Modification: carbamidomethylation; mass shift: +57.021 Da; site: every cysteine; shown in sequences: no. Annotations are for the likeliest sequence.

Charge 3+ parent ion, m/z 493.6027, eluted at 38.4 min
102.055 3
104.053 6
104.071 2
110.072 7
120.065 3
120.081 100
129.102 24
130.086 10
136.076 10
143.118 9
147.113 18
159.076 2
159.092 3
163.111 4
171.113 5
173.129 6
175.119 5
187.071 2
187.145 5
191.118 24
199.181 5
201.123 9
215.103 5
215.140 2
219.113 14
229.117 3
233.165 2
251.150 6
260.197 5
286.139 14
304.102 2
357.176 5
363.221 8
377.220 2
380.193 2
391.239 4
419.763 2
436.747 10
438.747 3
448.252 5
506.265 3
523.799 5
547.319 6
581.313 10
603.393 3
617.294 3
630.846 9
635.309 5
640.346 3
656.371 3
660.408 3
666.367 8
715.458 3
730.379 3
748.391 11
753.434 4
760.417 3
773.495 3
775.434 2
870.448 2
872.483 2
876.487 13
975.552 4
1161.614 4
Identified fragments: 147.11 [y1], 260.20 [y2], 391.24 [y3], 506.27 [y4], 635.31 [y5], 748.39 [y6], 876.49 [y7], 438.75 [y7^2], 975.55 [y8], 523.80 [y9^2], 1161.61 [y10], 581.31 [y10^2], 630.85 [y11^2], 666.37 [y12^2], 219.11 [b2], 129.10 [y1-H2O], 130.09 [y1-NH3], 617.29 [y5-H2O], 730.38 [y6-H2O], 191.12 [a2], 143.12 [internal-AV-CO], 159.08 [internal-DA-CO], 171.11 [internal-AV], 187.07 [internal-DA], 215.10 [internal-VD], 286.14 [internal-AVD], 357.18 [internal-AVDA], 102.06 [immonium E], 104.05 [immonium M], 120.08 [immonium F]
Matches: {"FAVDAVKLEDMIK": "high"}
Chemical formula: C67H111N15O20S
Backbone bonds with an ion: 12 of 12
Measured neutral mass: 1477.786 Da
Order taken from the database: none

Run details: The sample analysed here came from Pocillopora acuta. The sample: material: whole larvae (pool of 10); time: stage 4 settler. The protein sample was treated with trypsin for digestion. MS2 spectra: HCD, acquired on Q Exactive HF.